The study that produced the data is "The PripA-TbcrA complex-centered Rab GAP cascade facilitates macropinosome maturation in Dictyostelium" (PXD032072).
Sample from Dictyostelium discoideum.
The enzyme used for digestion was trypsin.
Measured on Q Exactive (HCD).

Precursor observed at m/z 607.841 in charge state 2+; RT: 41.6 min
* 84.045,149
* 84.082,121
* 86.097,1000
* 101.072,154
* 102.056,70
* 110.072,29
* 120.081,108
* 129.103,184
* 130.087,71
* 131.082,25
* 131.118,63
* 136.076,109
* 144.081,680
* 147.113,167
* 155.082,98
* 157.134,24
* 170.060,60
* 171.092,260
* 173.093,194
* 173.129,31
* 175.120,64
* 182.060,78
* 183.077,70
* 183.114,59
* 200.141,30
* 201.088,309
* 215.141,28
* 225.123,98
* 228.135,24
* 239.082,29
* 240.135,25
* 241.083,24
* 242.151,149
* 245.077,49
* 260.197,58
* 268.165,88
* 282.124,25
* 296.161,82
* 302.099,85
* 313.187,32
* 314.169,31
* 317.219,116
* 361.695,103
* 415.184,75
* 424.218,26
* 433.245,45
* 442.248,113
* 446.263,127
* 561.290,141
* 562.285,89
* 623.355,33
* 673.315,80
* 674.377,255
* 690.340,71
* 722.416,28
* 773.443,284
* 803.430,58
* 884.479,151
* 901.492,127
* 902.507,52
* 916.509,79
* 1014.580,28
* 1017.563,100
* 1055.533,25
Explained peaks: 147.113: y1 +K | 260.197: y2 +I | 317.219: y3 +G | 446.263: y4 +E | 561.290: y5 +D | 674.377: y6 +I | 773.443: y7 +V | 1014.580: y9 +IQ | 201.088: b2 +EA | 314.169: b3 +I | 129.103: y1-18 | 130.087: y1-17 | 884.479: y8-17 | 442.248: y8-18(2+) | 183.077: b2-18 | 296.161: b3-18 | 424.218: b4-18 | 102.056: a1 | 173.093: a2 | 200.141: QV-28 internal | 228.135: QV internal | 242.151: IQ internal | 245.077: DE internal | 302.099: DEG internal | 313.187: AIQ internal | 415.184: IDEG internal | 84.045: imm E-18 | 84.082: imm K-17 | 86.097: imm L/I | 101.072: imm Q
Candidate sequences:
1. EAIQVIDEGIK - 0.99
Calculated monoisotopic mass: 1213.6554 Da
Intensity explained: 60%
Species: Dictyostelium discoideum
Residues the ladder does not order: E1-A2